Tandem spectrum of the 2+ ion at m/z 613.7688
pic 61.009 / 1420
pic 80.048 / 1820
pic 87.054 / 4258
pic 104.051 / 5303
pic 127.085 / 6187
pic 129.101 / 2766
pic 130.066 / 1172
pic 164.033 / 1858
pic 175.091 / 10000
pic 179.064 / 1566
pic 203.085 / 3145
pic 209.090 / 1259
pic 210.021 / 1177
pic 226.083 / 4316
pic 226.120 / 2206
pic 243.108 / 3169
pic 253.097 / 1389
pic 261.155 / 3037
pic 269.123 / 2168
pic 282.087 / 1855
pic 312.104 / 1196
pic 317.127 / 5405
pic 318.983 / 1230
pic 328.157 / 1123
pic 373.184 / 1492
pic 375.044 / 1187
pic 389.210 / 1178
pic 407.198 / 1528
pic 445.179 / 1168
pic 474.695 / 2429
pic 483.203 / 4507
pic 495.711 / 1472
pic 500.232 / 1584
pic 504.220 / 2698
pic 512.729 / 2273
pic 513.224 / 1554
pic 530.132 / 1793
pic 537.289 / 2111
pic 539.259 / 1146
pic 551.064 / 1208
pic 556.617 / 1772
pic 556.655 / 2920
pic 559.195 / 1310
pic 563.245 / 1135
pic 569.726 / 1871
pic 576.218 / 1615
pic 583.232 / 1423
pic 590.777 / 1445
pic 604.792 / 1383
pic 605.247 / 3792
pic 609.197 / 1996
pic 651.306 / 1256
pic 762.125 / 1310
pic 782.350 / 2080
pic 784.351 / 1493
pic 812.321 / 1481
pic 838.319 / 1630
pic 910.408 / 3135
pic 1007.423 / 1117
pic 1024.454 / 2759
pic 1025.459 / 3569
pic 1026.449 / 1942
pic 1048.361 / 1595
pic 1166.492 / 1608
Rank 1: AMNQMDFQNK
Est. probability: 0.99
Mods: none
Molecular formula: C50H79N15O17S2
Explained intensity: 42%
Bond coverage: 6 of 9
Assignments: {"immonium N": 87.054, "immonium M": 104.051, "y1-H2O": 129.101, "a2": 175.091, "b2": 203.085, "y2": 261.155, "b3": 317.127, "y3": 389.210, "b4": 445.179, "y8-NH3^2+": 504.220, "y8^2+": 512.729, "b5-NH3": 559.195, "b5": 576.218, "p-NH3^2+": 605.247, "y5": 651.306, "y6": 782.350, "b7": 838.319, "y7": 910.408, "y8-NH3": 1007.423, "y8": 1024.454}

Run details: Sample origin: Haloferax mediterranei ATCC 33500. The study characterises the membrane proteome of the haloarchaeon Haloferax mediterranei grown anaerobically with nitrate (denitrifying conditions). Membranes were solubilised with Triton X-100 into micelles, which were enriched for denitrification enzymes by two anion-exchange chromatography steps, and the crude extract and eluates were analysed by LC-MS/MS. Sample details: strain: R-4 (ATCC 33500); material: membrane fraction (detergent micelles); genotype: wild type; treatment: anaerobic with 50 mM nitrate (denitrifying); time: 6 days anaerobic incubation; medium: 20% salt water with 0.5% yeast extract; extract: Triton X-100 solubilised membrane proteins; method: reversed-phase peptide LC, positive ESI QTOF, Auto MS/MS. Digestion of the proteins employed trypsin. Tandem mass spectra were obtained by CID.